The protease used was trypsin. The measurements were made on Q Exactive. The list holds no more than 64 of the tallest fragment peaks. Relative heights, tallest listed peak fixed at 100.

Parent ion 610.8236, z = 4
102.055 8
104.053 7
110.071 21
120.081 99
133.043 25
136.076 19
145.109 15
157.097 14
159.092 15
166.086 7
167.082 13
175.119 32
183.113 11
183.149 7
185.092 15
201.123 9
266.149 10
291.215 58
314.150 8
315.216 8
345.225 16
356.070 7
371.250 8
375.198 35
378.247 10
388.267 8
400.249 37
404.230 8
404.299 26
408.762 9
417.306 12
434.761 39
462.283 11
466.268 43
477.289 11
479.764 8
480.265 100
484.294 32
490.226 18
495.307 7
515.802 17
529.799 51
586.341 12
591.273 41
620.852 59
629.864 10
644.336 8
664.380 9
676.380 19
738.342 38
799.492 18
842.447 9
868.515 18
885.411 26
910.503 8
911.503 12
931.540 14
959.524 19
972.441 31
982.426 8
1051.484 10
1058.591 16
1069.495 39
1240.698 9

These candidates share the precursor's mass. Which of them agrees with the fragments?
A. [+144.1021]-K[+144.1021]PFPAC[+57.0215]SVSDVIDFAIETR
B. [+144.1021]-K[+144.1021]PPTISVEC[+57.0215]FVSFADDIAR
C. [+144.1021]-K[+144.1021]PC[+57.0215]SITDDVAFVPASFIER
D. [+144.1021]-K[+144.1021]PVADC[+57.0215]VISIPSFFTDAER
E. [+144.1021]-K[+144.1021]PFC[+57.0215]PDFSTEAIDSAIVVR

D: [+144.1021]-K[+144.1021]PVADC[+57.0215]VISIPSFFTDAER. Matched b and y fragment ions: 2 for A, 2 for B, 2 for C, 16 for D and 2 for E.

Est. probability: 99%
Marked peaks: y1 (175.119) | y3 (375.198) | y4 (490.226) | y5 (591.273) | y6 (738.342) | y7 (885.411) | y8 (972.441) | y9 (1069.495) | b1 (417.306) | b5 (799.492) | b5^2 (400.249) | b6 (959.524) | b6^2 (480.265) | b7 (1058.591) | b7^2 (529.799) | b8^2 (586.341) | y9-18 (1051.484) | b9-18 (1240.698) | b9-18^2 (620.852) | internal-PS-28 (157.097) | internal-PS-18 (167.082) | internal-IS-18 (183.113) | internal-PS (185.092) | internal-IS (201.123) | immonium E (102.055) | immonium F (120.081) | immonium C(cam) (133.043) | cleaved tag (145.109)